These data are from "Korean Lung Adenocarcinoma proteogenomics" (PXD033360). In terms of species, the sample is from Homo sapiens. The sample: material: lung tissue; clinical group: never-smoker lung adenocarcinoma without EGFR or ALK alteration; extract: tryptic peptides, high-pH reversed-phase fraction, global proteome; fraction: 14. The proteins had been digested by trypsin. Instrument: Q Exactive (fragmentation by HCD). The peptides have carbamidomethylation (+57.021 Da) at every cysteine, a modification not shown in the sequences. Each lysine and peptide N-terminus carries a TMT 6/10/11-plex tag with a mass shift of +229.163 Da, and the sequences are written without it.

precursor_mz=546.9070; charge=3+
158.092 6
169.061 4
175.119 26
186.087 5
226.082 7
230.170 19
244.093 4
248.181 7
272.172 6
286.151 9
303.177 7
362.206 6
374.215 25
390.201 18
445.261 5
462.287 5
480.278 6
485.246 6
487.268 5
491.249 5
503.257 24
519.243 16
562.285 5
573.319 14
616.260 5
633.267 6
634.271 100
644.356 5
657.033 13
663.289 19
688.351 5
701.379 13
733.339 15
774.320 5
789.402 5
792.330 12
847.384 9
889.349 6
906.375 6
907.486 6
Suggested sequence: CEDVNECEAQR
Confidence: almost certain
Calculated mass: 1637.6977 Da
Mass error: +0.9 ppm
Bond coverage: 10 of 10
Protein: Fibulin-2 (FBLN2, P98095)
Organism: Homo sapiens
Precursor neutral mass: 1637.699 Da
Annotation: y_1 at 175.12; y_2 at 303.18; y_3 at 374.22; y_4 at 503.26; y_5 at 663.29; y_6 at 792.33; y_7 at 906.38; b_1 at 390.20; b_2 at 519.24; b_3 at 634.27; b_4 at 733.34; b_5 at 847.38; y_1-NH3 at 158.09; y_2-NH3 at 286.15; y_4-H2O at 485.25; y_6-H2O at 774.32; y_7-NH3 at 889.35; b_3-H2O at 616.26; a_1 at 362.21; a_2 at 491.25; NE-H2O internal at 226.08; NE internal at 244.09; cleaved tag at 230.17